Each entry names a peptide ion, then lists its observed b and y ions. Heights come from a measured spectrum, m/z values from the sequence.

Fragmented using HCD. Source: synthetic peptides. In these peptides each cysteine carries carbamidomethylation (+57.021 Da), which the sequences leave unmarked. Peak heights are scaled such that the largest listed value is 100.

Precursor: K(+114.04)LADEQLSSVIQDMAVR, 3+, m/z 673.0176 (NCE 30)
175.119 (13) <y1+>; 274.187 (6) <y2+>; 336.172 (3) <b5++>;
345.224 (8) <y3+>; 356.229 (7) <b2+>; 360.179 (5) <y6++>;
400.201 (11) <b6++>; 416.721 (8) <y7++>; 427.266 (6) <b3+>;
456.743 (18) <b7++>; 476.265 (20) <y4+>; 500.259 (8) <b8++>;
542.293 (7) <b4+>; 543.775 (3) <b9++>; 591.292 (42) <y5+>;
671.336 (13) <b5+>; 673.858 (7) <y12++>; 719.350 (90) <y6+>;
771.394 (4) <b13++>; 799.394 (60) <b6+>; 832.435 (100) <y7+>;
912.479 (14) <b7+>; 931.503 (25) <y8+>; 999.511 (8) <b8+>;
1018.535 (28) <y9+>; 1086.543 (10) <b9+>; 1105.567 (26) <y10+>;
1185.611 (13) <b10+>

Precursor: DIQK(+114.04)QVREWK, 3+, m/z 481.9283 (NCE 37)
147.113 (100) <y1+>; 229.118 (25) <b2+>; 333.192 (56) <y2+>;
423.235 (17) <y6++>; 544.304 (27) <y7++>; 599.315 (66) <b4+>;
608.333 (13) <y8++>; 618.336 (37) <y4+>; 717.404 (55) <y5+>;
845.463 (77) <y6+>; 1087.601 (9) <y7+>

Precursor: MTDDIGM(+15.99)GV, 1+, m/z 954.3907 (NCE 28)
233.095 (13) <b2+>; 322.143 (22) <y3+>; 348.122 (8) <b3+>;
379.165 (31) <y4+>; 463.149 (100) <b4+>; 492.249 (17) <y5+>;
576.233 (26) <b5+>; 607.276 (4) <y6+>; 633.255 (20) <b6+>;
722.303 (4) <y7+>; 780.290 (17) <b7+>; 837.312 (6) <b8+>

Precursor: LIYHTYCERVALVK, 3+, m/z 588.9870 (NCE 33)
147.113 (82) <y1+>; 227.175 (61) <b2+>; 246.181 (26) <y2+>;
343.240 (3) <y6++>; 359.265 (6) <y3+>; 390.239 (3) <b3+>;
396.208 (2) <b6++>; 430.302 (4) <y4+>; 487.776 (3) <y8++>;
527.298 (8) <b4+>; 529.371 (2) <y5+>; 569.308 (18) <y9++>;
618.795 (9) <b9++>; 619.832 (79) <y10++>; 628.345 (6) <b5+>;
668.329 (13) <b10++>; 685.472 (5) <y6+>; 688.361 (95) <y11++>;
703.848 (67) <b11++>; 760.390 (47) <b12++>; 769.893 (100) <y12++>;
809.924 (9) <b13++>; 814.515 (2) <y7+>; 826.435 (12) <y13++>;
951.439 (2) <b7+>; 974.545 (12) <y8+>; 1137.609 (24) <y9+>;
1238.656 (37) <y10+>; 1519.773 (3) <b12+>

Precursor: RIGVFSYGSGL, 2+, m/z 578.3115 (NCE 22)
132.102 (36) <y1+>; 189.123 (100) <y2+>; 270.192 (6) <b2+>;
276.155 (28) <y3+>; 333.177 (33) <y4+>; 412.227 (6) <b7++>;
426.282 (39) <b4+>; 440.737 (14) <b8++>; 484.253 (14) <b9++>;
496.240 (28) <y5+>; 512.764 (22) <b10++>; 573.351 (31) <b5+>;
583.272 (14) <y6+>; 660.383 (33) <b6+>; 730.341 (22) <y7+>;
823.446 (67) <b7+>; 880.468 (44) <b8+>; 967.500 (81) <b9+>;
1024.521 (61) <b10+>

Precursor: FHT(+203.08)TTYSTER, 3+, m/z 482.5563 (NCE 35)
175.119 (17) <y1+>; 285.135 (100) <b2+>; 304.162 (2) <y2+>;
405.209 (3) <y3+>; 492.241 (6) <y4+>; 655.305 (7) <y5+>;
756.352 (10) <y6+>; 857.400 (31) <y7+>

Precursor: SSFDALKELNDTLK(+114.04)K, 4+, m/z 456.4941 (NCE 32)
147.113 (45) <y1+>; 175.071 (76) <b2+>; 389.251 (92) <y2+>;
437.167 (17) <b4+>; 439.258 (7) <y10+++>; 502.335 (100) <y3+>;
508.204 (12) <b5+>; 601.841 (33) <y9++>; 603.382 (37) <y4+>;
658.383 (19) <y10++>; 693.901 (31) <y11++>; 718.409 (31) <y5+>;
751.415 (57) <y12++>; 832.452 (26) <y6+>; 878.425 (24) <b8+>;
945.536 (20) <y7+>; 1074.579 (30) <y8+>; 1202.674 (11) <y9+>

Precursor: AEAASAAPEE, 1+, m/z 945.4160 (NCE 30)
201.087 (8) <b2+>; 272.124 (24) <b3+>; 277.103 (5) <y2+>;
343.161 (20) <b4+>; 374.156 (100) <y3+>; 430.193 (12) <b5+>;
445.193 (37) <y4+>; 501.230 (40) <b6+>; 572.267 (14) <b7+>

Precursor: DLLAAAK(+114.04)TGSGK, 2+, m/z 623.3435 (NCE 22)
147.113 (7) <y1+>; 204.134 (7) <y2+>; 229.118 (56) <b2+>;
291.166 (6) <y3+>; 342.202 (55) <b3+>; 348.188 (9) <y4+>;
413.239 (37) <b4+>; 417.227 (4) <y8++>; 449.235 (26) <y5+>;
452.746 (13) <y9++>; 484.277 (26) <b5+>; 509.288 (69) <y10++>;
555.314 (18) <b6+>; 565.830 (11) <y11++>; 691.373 (29) <y6+>;
762.410 (61) <y7+>; 797.452 (15) <b7+>; 833.448 (99) <y8+>;
898.499 (5) <b8+>; 904.485 (100) <y9+>; 1017.569 (20) <y10+>;
1042.553 (7) <b10+>

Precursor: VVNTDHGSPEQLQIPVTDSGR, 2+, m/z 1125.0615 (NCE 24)
319.172 (25) <y3+>; 731.368 (100) <y7+>; 810.374 (25) <b8+>;
860.934 (25) <y16++>; 1439.749 (25) <y13+>; 1518.755 (50) <b14+>

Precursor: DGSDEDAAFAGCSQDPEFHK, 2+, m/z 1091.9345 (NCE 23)
284.172 (10) <y2+>; 619.184 (20) <b6+>; 657.336 (100) <y5+>;
690.221 (20) <b7+>; 761.258 (40) <b8+>; 772.362 (20) <y6+>;
782.846 (40) <y14++>; 840.360 (10) <y15++>; 904.881 (30) <y16++>;
908.327 (30) <b9+>; 979.364 (30) <b10+>; 987.453 (10) <y8+>;
1005.910 (10) <y18++>; 1018.882 (20) <b19++>; 1034.421 (50) <y19++>;
1147.484 (10) <y9+>; 1204.505 (80) <y10+>; 1275.542 (60) <y11+>;
1422.611 (60) <y12+>; 1493.648 (20) <y13+>; 1526.534 (20) <b15+>

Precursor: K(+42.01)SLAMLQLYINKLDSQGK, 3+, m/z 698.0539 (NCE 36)
147.113 (21) <y1+>; 204.134 (56) <y2+>; 258.145 (100) <b2+>;
332.193 (9) <y3+>; 371.229 (74) <b3+>; 419.225 (74) <y4+>;
442.266 (14) <b4+>; 445.241 (5) <y8++>; 501.783 (5) <y9++>;
534.252 (56) <y5+>; 573.307 (31) <b5+>; 583.314 (7) <y10++>;
647.336 (70) <y6+>; 703.886 (7) <y12++>; 760.428 (20) <y13++>;
775.431 (48) <y7+>; 814.449 (22) <b7+>; 861.466 (8) <y15++>;
889.474 (96) <y8+>; 1002.558 (71) <y9+>; 1165.621 (88) <y10+>;
1278.705 (61) <y11+>; 1406.764 (19) <y12+>; 1519.848 (8) <y13+>

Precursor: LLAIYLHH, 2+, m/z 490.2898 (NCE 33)
156.077 (100) <y1+>; 227.175 (23) <b2+>; 293.136 (15) <y2+>;
298.213 (10) <b3+>; 406.220 (4) <y3+>; 569.283 (13) <y4+>;
682.367 (7) <y5+>; 753.404 (26) <y6+>; 866.488 (5) <y7+>

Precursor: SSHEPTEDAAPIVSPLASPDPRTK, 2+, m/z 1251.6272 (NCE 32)
312.130 (21) <b3+>; 441.173 (33) <b4+>; 501.314 (100) <y4+>;
800.426 (3) <y7+>; 883.343 (5) <b8+>; 954.380 (7) <b9+>;
1025.417 (13) <b10+>; 1081.600 (6) <y10+>; 1168.632 (8) <y11+>;
1235.554 (2) <b12+>; 1267.700 (3) <y12+>; 1334.622 (2) <b13+>;
1477.837 (12) <y14+>; 1548.874 (2) <y15+>; 1619.911 (3) <y16+>